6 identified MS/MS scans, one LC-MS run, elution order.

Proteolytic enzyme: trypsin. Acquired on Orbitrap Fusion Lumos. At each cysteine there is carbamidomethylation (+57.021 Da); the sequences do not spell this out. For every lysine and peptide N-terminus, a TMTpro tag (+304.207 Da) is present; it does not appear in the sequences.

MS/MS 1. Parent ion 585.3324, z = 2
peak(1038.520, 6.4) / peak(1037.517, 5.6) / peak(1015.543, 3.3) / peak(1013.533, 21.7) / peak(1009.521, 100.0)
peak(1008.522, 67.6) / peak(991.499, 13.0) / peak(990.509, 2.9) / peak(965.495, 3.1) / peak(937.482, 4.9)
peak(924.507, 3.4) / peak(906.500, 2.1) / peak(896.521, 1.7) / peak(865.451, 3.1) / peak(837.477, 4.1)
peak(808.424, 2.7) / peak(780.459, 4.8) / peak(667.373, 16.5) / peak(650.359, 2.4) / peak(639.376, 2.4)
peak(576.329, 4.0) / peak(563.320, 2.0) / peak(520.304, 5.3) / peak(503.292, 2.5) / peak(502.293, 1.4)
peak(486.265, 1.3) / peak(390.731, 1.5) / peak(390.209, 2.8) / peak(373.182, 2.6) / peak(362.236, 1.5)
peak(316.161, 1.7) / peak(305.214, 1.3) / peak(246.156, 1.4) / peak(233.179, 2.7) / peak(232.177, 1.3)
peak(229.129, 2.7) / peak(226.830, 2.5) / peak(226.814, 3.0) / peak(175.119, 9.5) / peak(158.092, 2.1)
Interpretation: GGTFLGSAR
Certainty: 99%
Other candidates: none
Mass error: -1.9 ppm; Bond coverage: 7 of 8; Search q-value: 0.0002; Observed mass: 1168.650 Da
Matched peaks:
b4	667.373
y1	175.119
b3	520.304
b5	780.459
b6	837.477
precursor-H2O 2+	576.329
b7	924.507
y4	390.209
y8	808.424
y2-NH3	229.129
y4-NH3	373.182
y5	503.292
y6	650.359
a4	639.376
y1-NH3	158.092
b7-H2O	906.500
y3-NH3	316.161
b1	362.236
b3-H2O	502.293
y2	246.156
y5-NH3	486.265
tag ion	305.214

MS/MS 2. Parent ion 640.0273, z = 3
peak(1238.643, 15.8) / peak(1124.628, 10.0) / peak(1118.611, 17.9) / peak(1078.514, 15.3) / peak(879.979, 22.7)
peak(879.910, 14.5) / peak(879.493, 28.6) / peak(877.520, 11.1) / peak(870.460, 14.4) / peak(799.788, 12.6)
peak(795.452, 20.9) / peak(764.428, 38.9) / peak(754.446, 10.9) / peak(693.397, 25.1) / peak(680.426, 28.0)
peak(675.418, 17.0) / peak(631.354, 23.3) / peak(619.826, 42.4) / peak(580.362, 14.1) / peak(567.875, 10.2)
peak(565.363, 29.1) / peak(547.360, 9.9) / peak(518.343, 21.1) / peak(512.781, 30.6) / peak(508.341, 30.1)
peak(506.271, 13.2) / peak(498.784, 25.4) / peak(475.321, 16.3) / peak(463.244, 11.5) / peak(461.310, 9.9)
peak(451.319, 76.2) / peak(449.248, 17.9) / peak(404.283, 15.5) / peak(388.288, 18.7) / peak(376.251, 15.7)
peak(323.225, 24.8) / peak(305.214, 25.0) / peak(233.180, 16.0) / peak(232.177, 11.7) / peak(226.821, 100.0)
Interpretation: RDWYVVDATGK
Certainty: 99%
Other candidates: none
Mass error: -0.2 ppm; Bond coverage: 7 of 10; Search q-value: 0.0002; Observed mass: 1917.060 Da
Matched peaks:
y1	451.319
b7 2+	619.826
b5 2+	512.781
y2	508.341
y4	680.426
tag ion	305.214
y5	795.452
b7	1238.643
b4 2+	463.244
b1	461.310

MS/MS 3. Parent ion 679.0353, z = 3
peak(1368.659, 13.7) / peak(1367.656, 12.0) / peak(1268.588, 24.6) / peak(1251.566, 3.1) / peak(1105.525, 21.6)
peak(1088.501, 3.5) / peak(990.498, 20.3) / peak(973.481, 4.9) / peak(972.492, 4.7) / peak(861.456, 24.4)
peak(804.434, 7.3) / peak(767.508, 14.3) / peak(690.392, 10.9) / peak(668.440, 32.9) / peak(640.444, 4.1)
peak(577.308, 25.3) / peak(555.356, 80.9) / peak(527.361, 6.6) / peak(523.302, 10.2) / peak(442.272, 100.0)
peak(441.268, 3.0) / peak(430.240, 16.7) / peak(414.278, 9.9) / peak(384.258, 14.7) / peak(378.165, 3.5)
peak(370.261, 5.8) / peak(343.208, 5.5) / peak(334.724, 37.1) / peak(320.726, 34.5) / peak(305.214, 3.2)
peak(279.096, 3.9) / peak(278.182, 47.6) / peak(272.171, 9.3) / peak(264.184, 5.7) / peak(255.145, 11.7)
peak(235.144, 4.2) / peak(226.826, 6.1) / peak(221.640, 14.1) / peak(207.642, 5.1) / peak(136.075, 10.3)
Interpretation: HLIVYDEGNLFSAPR
Certainty: 99%
Other candidates: none
Mass error: -0.9 ppm; Bond coverage: 13 of 14; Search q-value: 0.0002; Observed mass: 2034.084 Da
Matched peaks:
b1	442.272
b2	555.356
b2 2+	278.182
b3 2+	334.724
b3	668.440
y5	577.308
y11	1268.588
y8	861.456
y10	1105.525
y9	990.498
y4	430.240
b4 2+	384.258
b4	767.508
b1 2+	221.640
y12 13C	1368.659
y12	1367.656
y2-NH3	255.145
y6	690.392
Imm-Y	136.075
b6 2+	523.302
a1	414.278
y2	272.171
y7	804.434
a2	527.361
y3	343.208
y9-NH3	973.481
y9-H2O	972.492
a3	640.444
internal YD	279.096
internal VYD	378.165
y10-NH3	1088.501
tag ion	305.214
y11-NH3	1251.566

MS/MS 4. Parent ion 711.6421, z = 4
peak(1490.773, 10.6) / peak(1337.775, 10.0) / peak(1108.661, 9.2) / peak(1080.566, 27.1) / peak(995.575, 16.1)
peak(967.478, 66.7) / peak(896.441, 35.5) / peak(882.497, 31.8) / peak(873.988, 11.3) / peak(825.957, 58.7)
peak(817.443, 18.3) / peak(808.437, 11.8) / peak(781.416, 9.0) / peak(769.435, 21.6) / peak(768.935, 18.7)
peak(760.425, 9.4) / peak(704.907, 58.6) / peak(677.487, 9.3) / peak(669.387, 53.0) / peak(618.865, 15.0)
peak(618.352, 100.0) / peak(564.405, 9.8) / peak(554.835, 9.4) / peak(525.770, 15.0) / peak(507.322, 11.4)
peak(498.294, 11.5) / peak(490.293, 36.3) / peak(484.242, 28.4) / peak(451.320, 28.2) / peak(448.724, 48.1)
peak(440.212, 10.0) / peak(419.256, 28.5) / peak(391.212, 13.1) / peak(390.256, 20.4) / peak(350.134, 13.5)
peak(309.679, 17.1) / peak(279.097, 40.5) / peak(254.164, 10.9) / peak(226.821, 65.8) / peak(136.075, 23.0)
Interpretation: NAQYDALLNQATQITDATKR
Certainty: 99%
Other candidates: none
Mass error: -1.4 ppm; Bond coverage: 15 of 19; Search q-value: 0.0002; Observed mass: 2842.539 Da
Matched peaks:
b3	618.352
b6	967.478
y12 2+	825.957
y10 2+	704.907
y9 2+	669.387
internal YD	279.097
b2	490.293
b5	896.441
y13 2+	882.497
b1	419.256
b7	1080.566
Imm-Y	136.075
y11 2+ 13C	769.435
y4 2+	390.256
y11 2+	768.935
y12-NH3 2+	817.443
y6	995.575
y8 2+	618.865
internal YDA	350.134
y6 2+	498.294
y13-NH3 2+	873.988
y9	1337.775
y11-NH3 2+	760.425
y7 2+	554.835
y7	1108.661
b4	781.416

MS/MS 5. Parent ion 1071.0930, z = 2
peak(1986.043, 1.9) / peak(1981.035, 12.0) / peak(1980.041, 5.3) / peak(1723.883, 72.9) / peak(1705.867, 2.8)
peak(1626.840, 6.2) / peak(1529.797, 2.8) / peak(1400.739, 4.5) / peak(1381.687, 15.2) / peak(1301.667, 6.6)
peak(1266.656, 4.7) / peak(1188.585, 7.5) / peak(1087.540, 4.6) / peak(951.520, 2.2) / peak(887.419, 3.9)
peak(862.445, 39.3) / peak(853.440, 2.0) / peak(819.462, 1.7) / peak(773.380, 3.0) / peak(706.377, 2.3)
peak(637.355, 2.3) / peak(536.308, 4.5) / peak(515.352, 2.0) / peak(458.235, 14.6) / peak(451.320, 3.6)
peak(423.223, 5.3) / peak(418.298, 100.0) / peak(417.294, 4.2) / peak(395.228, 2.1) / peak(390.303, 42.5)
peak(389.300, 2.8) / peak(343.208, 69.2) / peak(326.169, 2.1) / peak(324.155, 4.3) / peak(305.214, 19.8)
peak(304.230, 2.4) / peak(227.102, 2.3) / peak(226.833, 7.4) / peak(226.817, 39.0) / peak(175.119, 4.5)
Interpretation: IPPEVLTSLNSIDDPAR
Certainty: 99%
Other candidates: none
Mass error: +0.7 ppm; Bond coverage: 11 of 16; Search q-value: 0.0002; Observed mass: 2140.171 Da
Matched peaks:
b1	418.298
y16	1723.883
y3	343.208
a1	390.303
y16 2+	862.445
tag ion	305.214
y4	458.235
y11	1188.585
y12	1301.667
y15	1626.840
internal PPEV	423.223
y10	1087.540
y13	1400.739
internal PPEVL	536.308
y1	175.119
internal PPE	324.155
y8	887.419
y7	773.380
y16-H2O	1705.867
internal PPEVLT	637.355
internal PE	227.102
internal PEV	326.169
y16-H2O 2+	853.440
b2	515.352

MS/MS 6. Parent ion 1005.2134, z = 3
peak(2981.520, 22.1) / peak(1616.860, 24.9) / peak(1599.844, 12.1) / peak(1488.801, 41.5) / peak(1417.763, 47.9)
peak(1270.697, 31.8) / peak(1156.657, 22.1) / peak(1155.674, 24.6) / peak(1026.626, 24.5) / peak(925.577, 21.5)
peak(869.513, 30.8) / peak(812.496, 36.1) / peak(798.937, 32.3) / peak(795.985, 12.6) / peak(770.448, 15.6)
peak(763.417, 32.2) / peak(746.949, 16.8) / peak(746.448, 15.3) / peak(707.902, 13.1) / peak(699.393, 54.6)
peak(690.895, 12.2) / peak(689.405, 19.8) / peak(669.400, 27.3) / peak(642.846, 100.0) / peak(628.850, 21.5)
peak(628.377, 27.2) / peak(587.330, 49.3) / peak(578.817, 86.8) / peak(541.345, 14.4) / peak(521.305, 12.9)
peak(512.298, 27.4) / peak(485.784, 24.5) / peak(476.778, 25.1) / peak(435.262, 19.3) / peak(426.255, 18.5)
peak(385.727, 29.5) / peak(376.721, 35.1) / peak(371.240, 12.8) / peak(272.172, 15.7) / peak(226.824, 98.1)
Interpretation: LNHTVTADQLQAFDETILASGIVPR
Certainty: 99%
Other candidates: none
Mass error: -0.7 ppm; Bond coverage: 19 of 24; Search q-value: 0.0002; Observed mass: 3012.618 Da
Matched peaks:
b9 2+	642.846
b8 2+	578.817
b10 2+	699.393
y13	1417.763
y14	1488.801
y8	812.496
b4-H2O 2+	376.721
b12 2+	798.937
b11 2+	763.417
y12	1270.697
b5	869.513
b4 2+	385.727
b7-H2O 2+	512.298
b3	669.400
y6	628.377
b6-H2O 2+	476.778
y15	1616.860
y11	1155.674
y10	1026.626
b6 2+	485.784
y9	925.577
b5 2+	435.262
b5-H2O 2+	426.255
y2	272.172
b4	770.448
y5	541.345
b7 2+	521.305
y3	371.240
y15-NH3	1599.844